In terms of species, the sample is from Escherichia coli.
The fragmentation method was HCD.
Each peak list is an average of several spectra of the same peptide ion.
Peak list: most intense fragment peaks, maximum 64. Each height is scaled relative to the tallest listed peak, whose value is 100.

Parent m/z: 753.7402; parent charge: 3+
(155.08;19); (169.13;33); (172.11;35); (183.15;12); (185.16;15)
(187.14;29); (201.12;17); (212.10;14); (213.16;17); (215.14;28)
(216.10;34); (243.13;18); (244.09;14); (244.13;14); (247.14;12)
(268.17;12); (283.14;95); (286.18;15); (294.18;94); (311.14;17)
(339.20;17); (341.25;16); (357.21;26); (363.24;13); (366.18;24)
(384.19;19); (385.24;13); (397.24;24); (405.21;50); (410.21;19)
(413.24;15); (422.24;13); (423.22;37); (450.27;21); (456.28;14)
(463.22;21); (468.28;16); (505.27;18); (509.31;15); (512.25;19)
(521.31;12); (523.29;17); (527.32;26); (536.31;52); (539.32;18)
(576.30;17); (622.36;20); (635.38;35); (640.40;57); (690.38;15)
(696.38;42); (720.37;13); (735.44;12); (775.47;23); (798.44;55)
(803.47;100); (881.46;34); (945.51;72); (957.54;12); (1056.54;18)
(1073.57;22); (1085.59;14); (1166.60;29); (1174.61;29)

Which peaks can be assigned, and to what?
| m/z | ion |
|---|---|
| 294.18 | y2 +FK |
| 423.22 | y3 +E |
| 536.31 | y4 +I |
| 635.38 | y5 +V |
| 798.44 | y6 +Y |
| 945.51 | y7 +F |
| 1073.57 | y8 +Q |
| 1174.61 | y9 +T |
| 341.25 | b3 +KVI |
| 527.32 | b5 +AD |
| 640.40 | b6 +I |
| 803.47 | b7 +Y |
| 957.54 | b9 +PG |
| 1085.59 | b10 +Q |
| 405.21 | y3-H2O |
| 1056.54 | y8-NH3 |
| 720.37 | y12-NH3²⁺ |
| 509.31 | b5-H2O |
| 775.47 | a7 |
| 155.08 | internal-PG |
| 185.16 | internal-VI-CO |
| 213.16 | internal-VI |
| 215.14 | internal-IE-CO |
| 243.13 | internal-IE |
| 283.14 | internal-PGQ |
| 311.14 | internal-FY |
| 384.19 | internal-PGQT |
| 410.21 | internal-FYV |
| 413.24 | internal-IADI |
| 463.22 | internal-ADIY |
| 505.27 | internal-YVIE |
| 512.25 | internal-PGQTQ |
| 523.29 | internal-FYVI |

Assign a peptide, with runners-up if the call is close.
KVIADIYPGQTQFYVIEFK - 99%